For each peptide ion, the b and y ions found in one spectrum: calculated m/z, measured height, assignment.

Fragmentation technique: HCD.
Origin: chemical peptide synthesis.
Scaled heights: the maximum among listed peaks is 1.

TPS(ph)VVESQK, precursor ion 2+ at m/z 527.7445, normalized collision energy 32
147.1128,0.28 <y1>
199.1077,0.41 <b2>
275.1714,0.03 <y2>
295.6609,0.03 <y5++>
362.2034,0.25 <y3>
465.1745,0.03 <b4>
477.2206,1.00 <y8++>
491.2460,0.27 <y4>
564.2429,0.08 <b5>
590.3144,0.45 <y5>
689.3828,0.21 <y6>
693.2855,0.07 <b6>
856.3812,0.17 <y7>

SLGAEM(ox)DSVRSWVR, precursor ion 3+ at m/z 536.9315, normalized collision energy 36
175.1190,0.43 <y1>
201.1234,0.32 <b2>
258.1448,0.14 <b3>
401.7378,0.04 <y6++>
445.2538,0.68 <y7++>
502.7672,0.14 <y8++>
547.2987,0.14 <y4>
576.2849,0.11 <y9++>
640.8062,0.18 <y10++>
676.3248,0.14 <y11++>
704.8355,1.00 <y12++>

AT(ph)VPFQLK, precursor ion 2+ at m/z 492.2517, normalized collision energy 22
147.1128,0.03 <y1>
253.0584,0.08 <b2>
260.1969,0.03 <y2>
316.6920,0.15 <y5++>
352.1268,0.01 <b3>
366.2262,0.02 <y6++>
388.2554,0.01 <y3>
535.3239,0.04 <y4>
632.3766,1.00 <y5>
731.4450,0.13 <y6>

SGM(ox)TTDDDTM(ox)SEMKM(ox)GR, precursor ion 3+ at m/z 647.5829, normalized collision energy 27
145.0608,0.06 <b2>
292.0962,0.19 <b3>
379.1758,0.06 <y3>
393.1439,0.11 <b4>
551.7381,0.11 <y9++>
609.2516,0.11 <y10++>
666.7651,0.15 <y11++>
724.2786,0.53 <y12++>
774.8024,0.65 <y13++>
825.3262,1.00 <y14++>
854.3859,0.06 <y7>
898.8439,0.06 <y15++>

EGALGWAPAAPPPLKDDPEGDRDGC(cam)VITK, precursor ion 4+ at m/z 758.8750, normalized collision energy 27
187.0713,0.04 <b2>
248.1605,0.02 <y2>
258.1085,0.21 <b3>
371.1925,0.04 <b4>
428.2140,0.05 <b5>
560.7744,0.02 <y10++>
614.2933,0.05 <b6>
638.9791,0.01 <y17+++>
671.3300,0.04 <y18+++>
673.8221,0.33 <y12++>
685.3304,0.07 <b7>
703.6809,0.37 <y19+++>
727.3599,0.07 <y20+++>
731.3356,0.04 <y13++>
751.0389,0.02 <y21+++>
783.3899,1.00 <y22+++>
807.0689,0.40 <y23+++>
869.0953,0.06 <y24+++>
888.1025,0.19 <y25+++>
924.4574,0.02 <b10>
925.7972,0.04 <y26+++>
957.9649,0.05 <y17++>
1006.4913,0.10 <y18++>
1055.0177,0.40 <y19++>
1090.5363,0.04 <y20++>
1126.0548,0.02 <y21++>
1174.5812,0.11 <y22++>
1346.6368,0.02 <y12>

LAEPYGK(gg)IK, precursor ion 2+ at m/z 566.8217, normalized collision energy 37
147.1128,0.10 <y1>
185.1284,1.00 <b2>
260.1969,0.14 <y2>
314.1711,0.08 <b3>
361.7134,0.02 <y5++>
410.2398,0.33 <y6++>
502.3347,0.19 <y3>
559.3562,0.59 <y4>
722.4196,0.40 <y5>
819.4723,0.70 <y6>
873.4465,0.01 <b7>
948.5149,0.05 <y7>
1019.5520,0.06 <y8>

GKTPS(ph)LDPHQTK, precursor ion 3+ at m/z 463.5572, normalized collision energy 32
147.1128,0.20 <y1>
186.1237,0.41 <b2>
248.1605,0.06 <y2>
257.1426,0.10 <y4++>
287.1714,0.13 <b3>
305.6690,1.00 <y5++>
376.2191,0.11 <y3>
513.2780,0.34 <y4>
602.2739,0.03 <y10++>
610.3307,0.47 <y5>
725.3577,0.07 <y6>
779.3335,0.03 <b7>
838.4418,0.03 <y7>

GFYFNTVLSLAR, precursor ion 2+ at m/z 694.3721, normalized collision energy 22
175.1190,0.11 <y1>
205.0972,0.19 <b2>
246.1561,0.23 <y2>
359.2401,0.17 <y3>
368.1605,0.75 <b3>
446.2722,0.60 <y4>
510.7955,0.06 <y9++>
515.2289,0.21 <b4>
559.3562,0.84 <y5>
592.3271,0.55 <y10++>
629.2719,0.10 <b5>
658.4246,0.50 <y6>
665.8613,0.05 <y11++>
730.3195,0.12 <b6>
759.4723,0.49 <y7>
829.3879,0.13 <b7>
873.5153,1.00 <y8>
942.4720,0.12 <b8>
1020.5837,0.79 <y9>
1029.5040,0.04 <b9>
1142.5880,0.02 <b10>
1183.6470,0.25 <y10>

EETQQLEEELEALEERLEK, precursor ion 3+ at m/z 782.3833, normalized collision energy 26
147.1128,0.03 <y1>
259.0925,0.20 <b2>
276.1554,0.01 <y2>
360.1401,0.04 <b3>
402.2165,0.02 <y6++>
458.7585,0.01 <y7++>
488.1987,0.02 <b4>
494.2771,0.03 <y8++>
545.3406,0.02 <y4>
558.7984,0.03 <y9++>
615.3405,0.04 <y10++>
616.2573,0.03 <b5>
674.3832,0.03 <y5>
679.8618,0.07 <y11++>
729.3414,0.03 <b6>
744.3831,0.25 <y12++>
803.4258,0.04 <y6>
808.9043,0.79 <y13++>
865.4464,1.00 <y14++>
916.5098,0.03 <y7>
929.4756,0.84 <y15++>
987.5469,0.04 <y8>
993.5049,0.23 <y16++>
1044.0288,0.43 <y17++>
1108.5500,0.01 <y18++>
1116.5895,0.02 <y9>

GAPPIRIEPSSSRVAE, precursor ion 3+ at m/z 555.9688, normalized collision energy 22
129.0659,0.25 <b2>
416.7116,0.25 <y8++>
417.7452,0.12 <b8++>
720.8939,0.75 <y13++>
769.4203,1.00 <y14++>

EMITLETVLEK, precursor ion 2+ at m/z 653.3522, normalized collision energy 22
147.1128,0.09 <y1>
261.0904,0.61 <b2>
276.1554,0.11 <y2>
374.1744,0.19 <b3>
389.2395,0.15 <y3>
416.2448,0.02 <y7++>
466.7686,0.15 <y8++>
475.2221,0.09 <b4>
488.3079,0.09 <y4>
523.3106,0.24 <y9++>
588.3062,0.04 <b5>
588.8309,0.03 <y10++>
589.3555,0.32 <y5>
717.3488,0.02 <b6>
718.3981,0.81 <y6>
831.4822,0.54 <y7>
917.4648,0.01 <b8>
932.5299,1.00 <y8>
1045.6140,0.40 <y9>

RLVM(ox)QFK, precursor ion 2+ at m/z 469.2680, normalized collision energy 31
147.1128,0.82 <y1>
258.6518,0.47 <b4++>
270.1924,0.08 <b2>
294.1812,0.66 <y2>
322.6811,0.09 <b5++>
369.2609,0.50 <b3>
396.2153,0.05 <b6++>
422.2398,0.06 <y3>
516.2963,0.74 <b4>
569.2752,0.07 <y4>
644.3549,1.00 <b5>
668.3436,0.05 <y5>
781.4277,0.05 <y6>
791.4233,0.39 <b6>